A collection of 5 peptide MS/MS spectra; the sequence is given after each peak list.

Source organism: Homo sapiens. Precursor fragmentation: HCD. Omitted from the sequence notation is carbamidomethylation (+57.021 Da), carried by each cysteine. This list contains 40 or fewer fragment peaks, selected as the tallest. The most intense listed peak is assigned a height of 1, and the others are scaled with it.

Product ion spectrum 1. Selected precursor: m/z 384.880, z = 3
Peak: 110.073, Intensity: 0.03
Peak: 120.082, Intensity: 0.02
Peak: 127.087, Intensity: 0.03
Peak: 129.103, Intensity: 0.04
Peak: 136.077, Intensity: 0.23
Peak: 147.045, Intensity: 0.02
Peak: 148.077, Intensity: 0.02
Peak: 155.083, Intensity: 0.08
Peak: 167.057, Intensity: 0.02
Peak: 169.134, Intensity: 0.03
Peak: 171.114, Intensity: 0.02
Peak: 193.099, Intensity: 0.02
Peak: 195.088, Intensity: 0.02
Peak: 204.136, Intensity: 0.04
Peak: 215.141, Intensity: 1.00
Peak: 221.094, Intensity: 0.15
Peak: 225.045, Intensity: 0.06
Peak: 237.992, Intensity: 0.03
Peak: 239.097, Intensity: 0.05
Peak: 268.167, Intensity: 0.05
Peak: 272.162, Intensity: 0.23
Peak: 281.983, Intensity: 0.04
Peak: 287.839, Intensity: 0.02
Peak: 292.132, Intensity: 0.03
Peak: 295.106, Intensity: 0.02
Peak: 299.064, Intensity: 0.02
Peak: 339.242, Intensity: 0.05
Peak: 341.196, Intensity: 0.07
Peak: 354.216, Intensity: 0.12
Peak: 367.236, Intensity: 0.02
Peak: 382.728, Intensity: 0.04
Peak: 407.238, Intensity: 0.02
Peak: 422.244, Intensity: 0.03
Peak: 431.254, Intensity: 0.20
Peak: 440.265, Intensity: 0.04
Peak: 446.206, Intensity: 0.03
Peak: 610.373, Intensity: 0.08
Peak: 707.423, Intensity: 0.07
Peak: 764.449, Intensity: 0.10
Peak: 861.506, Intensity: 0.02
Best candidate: YGAPGPGLVHGK (confidence 99%)
Peak labels:
m/z 110.073: immonium H
m/z 129.103: y1-H2O+
m/z 136.077: immonium Y
m/z 193.099: a2+
m/z 204.136: y2+
m/z 221.094: b2+
m/z 268.167: int(PGL)
m/z 287.839: y9+++
m/z 292.132: b3+
m/z 341.196: y3+
m/z 354.216: y7++
m/z 367.236: int(PGLV)
m/z 382.728: y8++
m/z 422.244: int(PGPGL)
m/z 431.254: y9++
m/z 440.265: y4+
m/z 446.206: b5+
m/z 610.373: y6+
m/z 707.423: y7+
m/z 764.449: y8+
m/z 861.506: y9+

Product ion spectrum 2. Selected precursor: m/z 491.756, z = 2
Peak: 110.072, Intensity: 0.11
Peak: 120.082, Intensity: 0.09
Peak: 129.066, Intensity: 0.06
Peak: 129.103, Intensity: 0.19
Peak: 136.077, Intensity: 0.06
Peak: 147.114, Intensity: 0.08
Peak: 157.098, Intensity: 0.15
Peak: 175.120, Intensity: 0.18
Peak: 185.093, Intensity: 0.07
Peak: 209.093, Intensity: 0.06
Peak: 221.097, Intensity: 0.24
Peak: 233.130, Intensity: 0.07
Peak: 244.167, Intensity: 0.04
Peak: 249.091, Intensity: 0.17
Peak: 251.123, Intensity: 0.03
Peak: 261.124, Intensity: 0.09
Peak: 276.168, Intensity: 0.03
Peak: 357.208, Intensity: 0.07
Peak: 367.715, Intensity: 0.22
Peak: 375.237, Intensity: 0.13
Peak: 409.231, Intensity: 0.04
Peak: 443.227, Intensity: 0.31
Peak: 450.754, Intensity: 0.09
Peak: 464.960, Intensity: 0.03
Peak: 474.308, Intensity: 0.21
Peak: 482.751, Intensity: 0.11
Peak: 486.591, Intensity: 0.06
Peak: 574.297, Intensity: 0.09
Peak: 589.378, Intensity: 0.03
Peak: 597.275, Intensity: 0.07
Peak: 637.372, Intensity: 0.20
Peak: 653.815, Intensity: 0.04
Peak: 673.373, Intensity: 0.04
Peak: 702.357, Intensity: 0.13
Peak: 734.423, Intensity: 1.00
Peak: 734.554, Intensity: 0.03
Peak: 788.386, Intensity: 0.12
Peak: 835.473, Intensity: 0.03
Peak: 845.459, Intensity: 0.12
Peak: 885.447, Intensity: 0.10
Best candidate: M[+15.9949]TPYVVTR (confidence 99%)
Peak labels:
m/z 136.077: immonium Y
m/z 175.120: y1+
m/z 185.093: b2-CH4SO+
m/z 221.097: a2+
m/z 233.130: int(PY-CO)
m/z 249.091: b2+
m/z 261.124: int(PY)
m/z 276.168: y2+
m/z 367.715: y6++
m/z 375.237: y3+
m/z 409.231: y7-H2O++
m/z 474.308: y4+
m/z 482.751: parent-H2O++
m/z 637.372: y5+
m/z 734.423: y6+
m/z 835.473: y7+

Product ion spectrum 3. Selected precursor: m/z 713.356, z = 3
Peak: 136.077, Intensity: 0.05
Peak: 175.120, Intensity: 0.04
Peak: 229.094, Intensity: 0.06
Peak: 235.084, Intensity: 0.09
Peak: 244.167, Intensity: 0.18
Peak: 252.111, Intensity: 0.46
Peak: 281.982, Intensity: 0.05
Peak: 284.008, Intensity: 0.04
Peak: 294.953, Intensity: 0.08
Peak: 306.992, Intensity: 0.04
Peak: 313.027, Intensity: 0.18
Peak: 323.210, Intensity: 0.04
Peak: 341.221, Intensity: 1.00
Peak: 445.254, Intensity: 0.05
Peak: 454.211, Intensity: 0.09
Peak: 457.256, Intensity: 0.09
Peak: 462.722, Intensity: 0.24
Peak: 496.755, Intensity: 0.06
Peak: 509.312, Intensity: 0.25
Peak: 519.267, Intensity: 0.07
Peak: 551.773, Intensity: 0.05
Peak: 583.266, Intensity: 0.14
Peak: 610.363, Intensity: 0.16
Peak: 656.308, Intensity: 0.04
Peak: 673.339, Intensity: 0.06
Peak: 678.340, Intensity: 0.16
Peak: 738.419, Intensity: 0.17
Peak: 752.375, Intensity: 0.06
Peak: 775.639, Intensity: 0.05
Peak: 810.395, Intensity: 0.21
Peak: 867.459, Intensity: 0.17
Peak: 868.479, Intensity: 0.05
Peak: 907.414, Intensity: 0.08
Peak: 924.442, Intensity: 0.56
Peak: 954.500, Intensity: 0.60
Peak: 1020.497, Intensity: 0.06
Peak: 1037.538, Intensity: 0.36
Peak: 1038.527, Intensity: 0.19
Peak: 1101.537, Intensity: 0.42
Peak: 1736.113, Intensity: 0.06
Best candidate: NHPFSINNLM[+15.9949]SEQTPAPPK (confidence 99%)
Peak labels:
m/z 229.094: int(NN)
m/z 235.084: b2-NH3+
m/z 244.167: y2+
m/z 252.111: b2+
m/z 323.210: y3-H2O+
m/z 341.221: y3+
m/z 454.211: b8-NH3++
m/z 462.722: b8++
m/z 509.312: y5+
m/z 519.267: b9++
m/z 583.266: b5+
m/z 610.363: y6+
m/z 673.339: int(PFSINN)
m/z 678.340: b6-H2O+
m/z 738.419: y7+
m/z 810.395: b7+
m/z 867.459: y8+
m/z 907.414: b8-NH3+
m/z 924.442: b8+
m/z 954.500: y9+
m/z 1020.497: b9-NH3+
m/z 1037.538: y10-CH4SO+
m/z 1101.537: y10+

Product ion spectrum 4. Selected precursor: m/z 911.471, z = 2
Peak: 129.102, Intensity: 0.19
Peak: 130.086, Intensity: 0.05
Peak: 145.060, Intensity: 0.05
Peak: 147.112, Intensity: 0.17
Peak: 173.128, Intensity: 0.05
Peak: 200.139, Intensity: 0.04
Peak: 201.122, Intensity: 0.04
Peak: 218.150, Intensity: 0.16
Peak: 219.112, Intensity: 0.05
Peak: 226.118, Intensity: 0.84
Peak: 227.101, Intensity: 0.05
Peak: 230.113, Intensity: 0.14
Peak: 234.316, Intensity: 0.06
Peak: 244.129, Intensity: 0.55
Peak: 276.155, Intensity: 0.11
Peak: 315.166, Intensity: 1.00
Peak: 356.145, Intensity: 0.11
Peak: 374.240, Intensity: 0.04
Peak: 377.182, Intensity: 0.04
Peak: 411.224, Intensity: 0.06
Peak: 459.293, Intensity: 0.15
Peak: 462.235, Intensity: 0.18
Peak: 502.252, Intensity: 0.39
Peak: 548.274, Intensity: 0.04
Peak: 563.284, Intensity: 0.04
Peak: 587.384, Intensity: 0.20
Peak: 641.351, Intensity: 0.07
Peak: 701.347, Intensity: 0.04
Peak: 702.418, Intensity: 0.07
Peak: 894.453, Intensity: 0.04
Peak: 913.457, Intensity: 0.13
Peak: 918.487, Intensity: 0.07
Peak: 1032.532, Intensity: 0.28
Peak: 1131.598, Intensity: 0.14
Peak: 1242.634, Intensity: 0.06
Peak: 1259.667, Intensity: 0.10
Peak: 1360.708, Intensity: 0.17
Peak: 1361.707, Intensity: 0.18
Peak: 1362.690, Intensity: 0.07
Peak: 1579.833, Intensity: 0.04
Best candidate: [+43.0058]-TVAFTQVNSEDKGALAK (confidence 99%)
Peak labels:
m/z 129.102: y1-H2O+
m/z 130.086: y1-NH3+
m/z 145.060: b1+
m/z 147.112: y1+
m/z 200.139: y2-H2O+
m/z 201.122: y2-NH3+
m/z 218.150: y2+
m/z 219.112: int(AF)
m/z 226.118: b2-H2O+
m/z 230.113: int(TQ)
m/z 244.129: b2+
m/z 315.166: b3+
m/z 377.182: int(FTQ)
m/z 459.293: y5+
m/z 462.235: b4+
m/z 563.284: b5+
m/z 587.384: y6+
m/z 702.418: y7+
m/z 918.487: y9+
m/z 1032.532: y10+
m/z 1131.598: y11+
m/z 1242.634: y12-NH3+
m/z 1259.667: y12+
m/z 1360.708: y13+
m/z 1361.707: y13+ 13C

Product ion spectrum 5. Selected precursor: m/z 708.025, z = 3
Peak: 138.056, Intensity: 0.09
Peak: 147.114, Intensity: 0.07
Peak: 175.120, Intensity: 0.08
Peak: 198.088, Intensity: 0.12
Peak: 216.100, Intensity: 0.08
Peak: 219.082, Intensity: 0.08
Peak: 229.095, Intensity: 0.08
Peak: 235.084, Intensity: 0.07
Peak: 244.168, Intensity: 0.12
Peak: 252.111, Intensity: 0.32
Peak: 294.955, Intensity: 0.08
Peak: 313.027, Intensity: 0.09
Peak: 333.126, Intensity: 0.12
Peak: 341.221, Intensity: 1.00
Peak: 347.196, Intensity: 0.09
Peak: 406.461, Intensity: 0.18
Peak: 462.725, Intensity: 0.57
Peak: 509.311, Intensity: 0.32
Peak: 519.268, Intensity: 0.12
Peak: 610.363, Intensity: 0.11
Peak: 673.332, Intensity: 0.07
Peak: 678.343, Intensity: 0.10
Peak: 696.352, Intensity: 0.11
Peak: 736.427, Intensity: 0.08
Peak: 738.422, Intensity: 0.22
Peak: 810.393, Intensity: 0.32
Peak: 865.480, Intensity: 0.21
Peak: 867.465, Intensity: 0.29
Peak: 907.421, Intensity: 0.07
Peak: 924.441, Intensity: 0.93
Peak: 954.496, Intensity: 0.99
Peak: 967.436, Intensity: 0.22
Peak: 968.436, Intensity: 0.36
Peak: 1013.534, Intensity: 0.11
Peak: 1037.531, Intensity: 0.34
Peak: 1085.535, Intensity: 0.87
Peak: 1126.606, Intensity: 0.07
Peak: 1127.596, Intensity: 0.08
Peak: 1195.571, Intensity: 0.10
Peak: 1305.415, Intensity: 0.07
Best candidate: NHPFSINNLMSEQTPAPPK (confidence 99%)
Peak labels:
m/z 147.114: y1+
m/z 219.082: int(MS)
m/z 229.095: int(NN)
m/z 235.084: b2-NH3+
m/z 244.168: y2+
m/z 252.111: b2+
m/z 341.221: y3+
m/z 462.725: b8++
m/z 509.311: y5+
m/z 519.268: b9++
m/z 610.363: y6+
m/z 673.332: int(PFSINN)
m/z 678.343: b6-H2O+
m/z 696.352: b6+
m/z 738.422: y7+
m/z 810.393: b7+
m/z 867.465: y8+
m/z 907.421: b8-NH3+
m/z 924.441: b8+
m/z 954.496: y9+
m/z 1037.531: b9+
m/z 1085.535: y10+